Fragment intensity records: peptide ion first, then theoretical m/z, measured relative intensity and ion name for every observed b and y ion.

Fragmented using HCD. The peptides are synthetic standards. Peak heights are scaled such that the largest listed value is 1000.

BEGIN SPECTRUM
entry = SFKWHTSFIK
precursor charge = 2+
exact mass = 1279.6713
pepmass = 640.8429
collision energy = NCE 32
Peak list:
147.113 (780) [y1]
235.108 (160) [b2]
260.197 (290) [y2]
363.203 (70) [b3]
366.706 (40) [y6²⁺]
394.198 (50) [b6²⁺]
407.265 (70) [y3]
437.714 (70) [b7²⁺]
459.745 (50) [y7²⁺]
494.297 (390) [y4]
511.248 (150) [b8²⁺]
523.793 (490) [y8²⁺]
549.282 (240) [b4]
567.790 (90) [b9²⁺]
595.345 (470) [y5]
597.327 (100) [y9²⁺]
686.341 (110) [b5]
732.404 (750) [y6]
787.389 (200) [b6]
874.421 (50) [b7]
918.483 (1000) [y7]
1021.489 (150) [b8]
1046.578 (290) [y8]
1134.573 (170) [b9]
END SPECTRUM

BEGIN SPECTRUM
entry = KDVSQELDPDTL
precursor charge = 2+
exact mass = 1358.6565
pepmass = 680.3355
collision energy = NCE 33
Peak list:
132.102 (200) [y1]
233.150 (610) [y2]
244.129 (100) [b2]
343.198 (230) [b3]
348.177 (30) [y3]
430.230 (80) [b4]
445.229 (440) [y4]
458.225 (80) [b8²⁺]
558.288 (130) [b5]
560.256 (80) [y5]
614.788 (40) [b11²⁺]
673.340 (20) [y6]
687.331 (260) [b6]
800.415 (250) [b7]
915.442 (1000) [b8]
1127.521 (190) [b10]
1228.569 (30) [b11]
END SPECTRUM

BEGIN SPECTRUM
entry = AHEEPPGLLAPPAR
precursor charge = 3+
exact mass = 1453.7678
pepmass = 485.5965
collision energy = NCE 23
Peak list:
209.103 (10) [b2]
220.634 (290) [y4²⁺]
256.153 (70) [y5²⁺]
312.695 (30) [y6²⁺]
343.209 (80) [y3]
359.661 (30) [b7²⁺]
416.203 (330) [b8²⁺]
440.262 (1000) [y4]
467.188 (40) [b4]
472.745 (260) [b9²⁺]
494.801 (10) [y10²⁺]
508.264 (90) [b10²⁺]
511.299 (450) [y5]
564.241 (30) [b5]
624.383 (170) [y6]
718.315 (240) [b7]
794.488 (20) [y8]
831.400 (650) [b8]
944.484 (90) [b9]
1015.521 (40) [b10]
END SPECTRUM

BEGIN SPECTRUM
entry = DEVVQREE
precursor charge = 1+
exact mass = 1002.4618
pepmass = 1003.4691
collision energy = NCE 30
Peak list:
245.077 (250) [b2]
344.145 (460) [b3]
433.204 (60) [y3]
443.214 (150) [b4]
561.263 (70) [y4]
727.373 (230) [b6]
759.400 (420) [y6]
856.416 (240) [b7]
888.442 (1000) [y7]
END SPECTRUM

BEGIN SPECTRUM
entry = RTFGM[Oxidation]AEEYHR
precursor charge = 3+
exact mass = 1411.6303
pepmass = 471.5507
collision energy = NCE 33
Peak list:
156.593 (50) [y2²⁺]
175.119 (330) [y1]
231.627 (30) [b4²⁺]
238.124 (70) [y3²⁺]
258.156 (40) [b2]
302.646 (20) [y4²⁺]
305.144 (170) [b5²⁺]
312.178 (210) [y2]
340.663 (20) [b6²⁺]
367.167 (40) [y5²⁺]
402.685 (40) [y6²⁺]
405.224 (80) [b3]
462.246 (1000) [b4]
475.241 (460) [y3]
604.284 (700) [y4]
609.281 (420) [b5]
680.318 (230) [b6]
733.326 (330) [y5]
804.363 (210) [y6]
809.361 (70) [b7]
938.404 (40) [b8]
END SPECTRUM

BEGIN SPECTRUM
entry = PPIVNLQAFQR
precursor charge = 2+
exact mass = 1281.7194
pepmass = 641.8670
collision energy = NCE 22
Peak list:
175.119 (70) [y1]
195.113 (50) [b2]
308.197 (120) [b3]
407.265 (150) [b4]
450.246 (50) [y3]
521.283 (100) [y4]
544.814 (30) [y9²⁺]
593.341 (1000) [y10²⁺]
634.392 (90) [b6]
649.342 (170) [y5]
762.426 (130) [y6]
833.488 (40) [b8]
876.469 (210) [y7]
975.537 (230) [y8]
980.556 (30) [b9]
1088.621 (100) [y9]
1108.615 (30) [b10]
1185.674 (150) [y10]
END SPECTRUM

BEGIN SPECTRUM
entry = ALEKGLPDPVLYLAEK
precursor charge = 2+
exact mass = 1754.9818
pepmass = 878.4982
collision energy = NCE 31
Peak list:
147.113 (100) [y1]
185.128 (250) [b2]
276.155 (80) [y2]
314.171 (100) [b3]
347.193 (170) [y3]
442.266 (90) [b4]
460.277 (190) [y4]
461.256 (100) [b9²⁺]
499.287 (280) [b5]
510.790 (80) [b10²⁺]
567.332 (90) [b11²⁺]
612.372 (380) [b6]
623.340 (220) [y5]
648.864 (20) [b12²⁺]
709.424 (20) [b7]
721.916 (230) [y13²⁺]
736.424 (150) [y6]
786.438 (70) [y14²⁺]
824.451 (140) [b8]
835.492 (10) [y7]
921.504 (20) [b9]
932.545 (510) [y8]
1020.572 (100) [b10]
1047.572 (40) [y9]
1133.656 (100) [b11]
1144.625 (1000) [y10]
1257.709 (80) [y11]
1296.720 (60) [b12]
1314.730 (300) [y12]
1409.804 (20) [b13]
1442.825 (50) [y13]
END SPECTRUM

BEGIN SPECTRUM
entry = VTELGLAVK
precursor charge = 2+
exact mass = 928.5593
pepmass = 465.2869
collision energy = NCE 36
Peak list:
147.113 (530) [y1]
201.123 (500) [b2]
246.181 (550) [y2]
317.218 (780) [y3]
330.166 (30) [b3]
430.302 (240) [y4]
487.324 (1000) [y5]
600.408 (980) [y6]
684.393 (40) [b7]
729.451 (890) [y7]
830.498 (800) [y8]
END SPECTRUM

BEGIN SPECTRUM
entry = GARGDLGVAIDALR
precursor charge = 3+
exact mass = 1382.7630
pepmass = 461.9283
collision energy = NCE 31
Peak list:
175.119 (100) [y1]
285.167 (20) [b3]
288.203 (40) [y2]
294.179 (50) [y5²⁺]
314.164 (30) [b7²⁺]
359.240 (350) [y3]
363.698 (30) [b8²⁺]
399.217 (20) [b9²⁺]
457.215 (110) [b5]
474.267 (1000) [y4]
570.299 (70) [b6]
587.351 (550) [y5]
627.321 (940) [b7]
658.388 (710) [y6]
726.389 (400) [b8]
757.457 (30) [y7]
797.426 (280) [b9]
814.478 (20) [y8]
END SPECTRUM

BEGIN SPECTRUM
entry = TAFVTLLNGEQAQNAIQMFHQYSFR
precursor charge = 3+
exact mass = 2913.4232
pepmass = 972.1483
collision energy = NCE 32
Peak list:
173.092 (520) [b2]
175.119 (200) [y1]
320.160 (1000) [b3]
322.187 (90) [y2]
409.219 (300) [y3]
419.229 (180) [b4]
492.738 (20) [y7²⁺]
520.277 (140) [b5]
558.258 (20) [y8²⁺]
572.283 (350) [y4]
633.361 (120) [b6]
678.830 (30) [y10²⁺]
700.341 (420) [y5]
714.348 (20) [y11²⁺]
746.445 (30) [b7]
771.370 (70) [y12²⁺]
835.399 (60) [y13²⁺]
837.400 (450) [y6]
870.917 (120) [y14²⁺]
934.947 (50) [y15²⁺]
984.469 (340) [y7]
999.468 (40) [y16²⁺]
1027.979 (170) [y17²⁺]
1085.000 (220) [y18²⁺]
1115.509 (290) [y8]
1141.542 (200) [y19²⁺]
1198.084 (90) [y20²⁺]
1243.568 (490) [y9]
1248.608 (90) [y21²⁺]
1298.142 (20) [y22²⁺]
1356.652 (240) [y10]
1427.689 (150) [y11]
1541.732 (160) [y12]
1669.790 (80) [y13]
1740.828 (70) [y14]
1868.886 (20) [y15]
END SPECTRUM